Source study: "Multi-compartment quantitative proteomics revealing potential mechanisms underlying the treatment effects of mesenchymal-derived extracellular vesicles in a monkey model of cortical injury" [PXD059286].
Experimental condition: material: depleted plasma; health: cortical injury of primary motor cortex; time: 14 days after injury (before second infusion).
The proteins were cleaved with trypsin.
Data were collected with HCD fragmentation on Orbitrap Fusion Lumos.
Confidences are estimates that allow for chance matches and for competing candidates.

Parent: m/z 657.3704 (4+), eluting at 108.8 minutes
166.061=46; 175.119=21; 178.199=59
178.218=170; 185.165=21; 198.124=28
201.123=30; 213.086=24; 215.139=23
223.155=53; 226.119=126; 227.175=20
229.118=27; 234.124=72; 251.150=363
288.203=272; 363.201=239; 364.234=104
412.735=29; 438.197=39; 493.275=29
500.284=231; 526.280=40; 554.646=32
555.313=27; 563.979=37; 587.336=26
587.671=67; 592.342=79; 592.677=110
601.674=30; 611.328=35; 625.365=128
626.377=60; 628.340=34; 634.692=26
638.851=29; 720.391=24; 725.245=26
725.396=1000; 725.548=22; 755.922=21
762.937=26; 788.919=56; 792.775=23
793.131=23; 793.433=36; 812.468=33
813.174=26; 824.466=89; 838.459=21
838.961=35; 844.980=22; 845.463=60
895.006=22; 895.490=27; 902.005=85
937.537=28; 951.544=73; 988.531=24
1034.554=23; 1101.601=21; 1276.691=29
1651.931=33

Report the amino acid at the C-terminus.
R, that is, arginine.

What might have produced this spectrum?
  LHLEGN(+0.98)KLQELGKDLLVPQPDLR 90%

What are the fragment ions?
175.12 -> y1, 198.12 -> PQ-CO internal, 201.12 -> DL-CO internal, 213.09 -> PD internal, 223.16 -> a2, 226.12 -> PQ internal, 227.18 -> LL internal, 229.12 -> DL internal, 251.15 -> b2, 288.20 -> y2, 363.20 -> y6++, 364.23 -> b3, 412.74 -> y7++, 438.20 -> PQPD internal, 493.28 -> b4, 500.28 -> y4, 526.28 -> b14+++, 563.98 -> b15+++, 601.67 -> b16+++, 628.34 -> y5, 634.69 -> b17+++, 638.85 -> b11++, 725.40 -> y6, 788.92 -> b14++, 792.78 -> y21+++, 793.43 -> b7, 824.47 -> y7, 838.46 -> y22+++, 845.46 -> b15++, 902.01 -> b16++, 937.54 -> y8, 951.54 -> b17++, 1034.55 -> b9, 1276.69 -> b11

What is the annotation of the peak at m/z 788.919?
Assignment for m/z 788.919: b14++, i.e. the first 14 residues (LHLEGNKLQELGKD), charge 2+.

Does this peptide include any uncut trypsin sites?
The chain stayed uncut after K7 and K13, which makes 2.

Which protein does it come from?
Leucine rich alpha-2-glycoprotein 1 (LRG1, F7HCV8), residues 253 to 275 (shared; other genes: 1).

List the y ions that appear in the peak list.
y1, y2, y4, y5, y6, y7, y8, y21 and y22.